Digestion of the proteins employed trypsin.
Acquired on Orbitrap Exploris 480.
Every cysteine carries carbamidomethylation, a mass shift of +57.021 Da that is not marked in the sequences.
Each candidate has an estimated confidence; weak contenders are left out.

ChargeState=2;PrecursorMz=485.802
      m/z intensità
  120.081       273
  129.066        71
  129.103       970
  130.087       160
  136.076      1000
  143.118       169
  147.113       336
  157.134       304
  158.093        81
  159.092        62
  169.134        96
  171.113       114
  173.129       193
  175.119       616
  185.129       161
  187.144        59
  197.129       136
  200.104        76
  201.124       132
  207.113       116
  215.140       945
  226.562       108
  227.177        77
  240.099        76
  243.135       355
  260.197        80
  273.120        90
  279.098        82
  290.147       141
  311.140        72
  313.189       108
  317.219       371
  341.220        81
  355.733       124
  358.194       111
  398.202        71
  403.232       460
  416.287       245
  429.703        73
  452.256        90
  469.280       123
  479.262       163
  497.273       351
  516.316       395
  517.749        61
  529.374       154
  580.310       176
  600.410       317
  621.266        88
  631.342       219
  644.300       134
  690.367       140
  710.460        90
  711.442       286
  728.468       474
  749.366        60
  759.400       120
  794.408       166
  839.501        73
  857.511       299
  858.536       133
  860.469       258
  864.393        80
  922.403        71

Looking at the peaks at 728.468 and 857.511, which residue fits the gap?
Difference 129.043, in line with glutamate (E) (residue mass 129.043).

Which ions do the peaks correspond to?
y1-H2O 129.103 | a2 215.140 | y7 728.468 | y3 317.219 | b2 243.135 | y1 147.113 | y6 600.410 | y8 857.511 | y7-NH3 711.442 | y4 416.287 | y1-NH3 130.087 | y5 529.374 | internal QAL 313.189 | internal ALVG 341.220 | y2 260.197 | y8-H2O 839.501

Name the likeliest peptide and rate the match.
1. LEQALVGIK (confidence 99%)

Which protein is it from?
ABC-type dipeptide/oligopeptide/nickel transport system, permease component (Ferpe_1839, H9UEE7), residues 262 to 270.

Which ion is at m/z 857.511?
That peak, m/z 857.511, is y8: the last 8 residues (EQALVGIK), charge 1+.